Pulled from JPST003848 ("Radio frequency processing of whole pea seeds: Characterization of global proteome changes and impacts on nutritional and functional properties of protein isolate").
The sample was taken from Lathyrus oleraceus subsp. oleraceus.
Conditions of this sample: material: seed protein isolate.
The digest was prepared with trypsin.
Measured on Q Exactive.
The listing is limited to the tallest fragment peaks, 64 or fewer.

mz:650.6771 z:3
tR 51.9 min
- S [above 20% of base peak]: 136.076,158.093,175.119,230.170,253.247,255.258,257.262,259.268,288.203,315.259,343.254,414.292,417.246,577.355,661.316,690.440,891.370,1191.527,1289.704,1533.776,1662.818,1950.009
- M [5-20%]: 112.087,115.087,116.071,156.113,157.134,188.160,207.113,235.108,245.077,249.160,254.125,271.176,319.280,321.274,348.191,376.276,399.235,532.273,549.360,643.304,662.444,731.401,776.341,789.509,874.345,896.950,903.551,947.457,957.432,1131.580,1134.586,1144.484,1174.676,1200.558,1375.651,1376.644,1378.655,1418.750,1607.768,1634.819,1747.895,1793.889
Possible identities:
1. (+229.16)-IAYLVNRDDEDELR (almost certain, 99%)
PTMs: a TMT 6/10/11-plex tag on the N-terminus
Precursor mass error: +1.9 ppm
Cleavages seen: 13 of 13
Annotated peaks: y1 at 175.12; y2 at 288.20; y3 at 417.25; y4 at 532.27; y5 at 661.32; y6 at 776.34; y7 at 891.37; y13 at 1607.77; b1 at 343.25; b2 at 414.29; b3 at 577.36; b4 at 690.44; b5 at 789.51; b6 at 903.55; b8 at 1174.68; b9 at 1289.70; b10 at 1418.75; b11 at 1533.78; b12 at 1662.82; y1-NH3 at 158.09; y2-NH3 at 271.18; y3-H2O at 399.24; y5-H2O at 643.30; y7-NH3 at 874.35; y9-NH3 at 1144.48; a1 at 315.26; a3 at 549.36; a4 at 662.44; a12 at 1634.82; parent at 1950.01; internal-AY-CO at 207.11; internal-AY at 235.11; internal-DE at 245.08; internal-AYL at 348.19; Imm-R-NH3 at 112.09; Imm-Y at 136.08; whole tag at 230.17